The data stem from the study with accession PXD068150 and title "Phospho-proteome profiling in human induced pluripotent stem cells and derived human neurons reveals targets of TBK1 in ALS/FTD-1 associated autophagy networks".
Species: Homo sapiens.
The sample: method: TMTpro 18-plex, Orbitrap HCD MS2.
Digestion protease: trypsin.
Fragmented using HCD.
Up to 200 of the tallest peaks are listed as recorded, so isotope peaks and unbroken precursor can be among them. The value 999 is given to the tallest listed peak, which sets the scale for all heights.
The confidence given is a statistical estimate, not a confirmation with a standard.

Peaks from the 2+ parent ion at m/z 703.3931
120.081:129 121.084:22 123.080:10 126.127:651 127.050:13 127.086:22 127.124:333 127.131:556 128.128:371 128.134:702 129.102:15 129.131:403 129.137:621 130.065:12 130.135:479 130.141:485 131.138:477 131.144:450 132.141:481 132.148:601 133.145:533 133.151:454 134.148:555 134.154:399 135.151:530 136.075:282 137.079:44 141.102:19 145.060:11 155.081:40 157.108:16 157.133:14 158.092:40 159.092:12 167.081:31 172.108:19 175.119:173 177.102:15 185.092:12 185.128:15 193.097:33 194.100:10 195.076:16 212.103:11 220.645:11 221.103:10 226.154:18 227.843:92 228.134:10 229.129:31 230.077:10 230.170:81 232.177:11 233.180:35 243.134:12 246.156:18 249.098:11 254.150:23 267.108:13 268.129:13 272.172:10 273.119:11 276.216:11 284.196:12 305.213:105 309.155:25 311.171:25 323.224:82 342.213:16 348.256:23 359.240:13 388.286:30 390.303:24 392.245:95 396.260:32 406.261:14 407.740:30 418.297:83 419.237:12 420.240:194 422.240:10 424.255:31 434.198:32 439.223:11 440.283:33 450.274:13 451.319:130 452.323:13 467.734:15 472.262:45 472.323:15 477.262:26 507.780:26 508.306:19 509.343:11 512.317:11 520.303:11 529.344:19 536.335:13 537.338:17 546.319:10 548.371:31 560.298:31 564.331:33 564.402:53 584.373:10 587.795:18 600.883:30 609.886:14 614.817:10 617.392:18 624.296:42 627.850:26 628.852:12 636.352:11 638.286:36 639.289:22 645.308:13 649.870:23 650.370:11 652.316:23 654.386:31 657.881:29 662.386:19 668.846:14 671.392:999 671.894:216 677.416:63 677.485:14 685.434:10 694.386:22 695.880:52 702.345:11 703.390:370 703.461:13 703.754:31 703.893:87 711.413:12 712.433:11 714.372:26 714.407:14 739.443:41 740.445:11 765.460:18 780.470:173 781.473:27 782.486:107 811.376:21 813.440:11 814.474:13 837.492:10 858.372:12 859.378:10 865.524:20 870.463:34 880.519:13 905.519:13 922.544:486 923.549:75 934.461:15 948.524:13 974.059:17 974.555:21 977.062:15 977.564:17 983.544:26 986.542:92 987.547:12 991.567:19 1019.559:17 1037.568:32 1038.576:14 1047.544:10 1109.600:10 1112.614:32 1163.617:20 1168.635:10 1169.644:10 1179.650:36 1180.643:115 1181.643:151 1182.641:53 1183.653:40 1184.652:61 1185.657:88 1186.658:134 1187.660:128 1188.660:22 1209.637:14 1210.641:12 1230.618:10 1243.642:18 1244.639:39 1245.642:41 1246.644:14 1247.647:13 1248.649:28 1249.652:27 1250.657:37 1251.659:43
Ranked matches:
1. [+304.2071]-N[+0.9840]GM[+15.9949]PGVGLLAR	0.99
Modifications: a TMTpro tag on the N-terminus, deamidation on N1 and oxidation on M3
Theoretical neutral mass: 1404.7720 Da
Precursor error: -0.2 ppm
Intensity explained: 74%
Taxon: Homo sapiens
Fragment ions: prec-CH4SO++ (671.392); reporter ion (128.134); reporter ion (126.127); reporter ion (129.137); reporter ion (132.148); reporter ion (127.131); reporter ion (134.148); reporter ion (133.145); reporter ion (135.151); y10-CH4SO (922.544); reporter ion (130.141); reporter ion (132.141); reporter ion (130.135); reporter ion (131.138); reporter ion (133.151); reporter ion (131.144); reporter ion (129.131); reporter ion (134.154); reporter ion (128.128); prec++ (703.390); reporter ion (127.124); prec-CH4SO++ isotope (671.894); b1 (420.240); y1 (175.119); y8 (782.486); cleaved tag (305.213); a1 (392.245); y10 (986.542); prec++ isotope (703.893); y10-CH4SO isotope (923.549); b3 (624.296); y1-NH3 (158.092); b7-CH4SO (870.463); y2-NH3 (229.129); b3-CH4SO (560.298); b5-CH4SO (714.372); b8-CH4SO (983.544); b2 (477.262); prec-H2O++ (694.386); y9-CH4SO (865.524); y5 (529.344); y8-NH3 (765.460); y2 (246.156); y3-NH3 (342.213); y1-H2O (157.108); y4 (472.323); b7 (934.461); y3 (359.240); y10 isotope (987.547); y5-NH3 (512.317); b6-CH4SO (813.440); y7 (685.434); b8 (1047.544)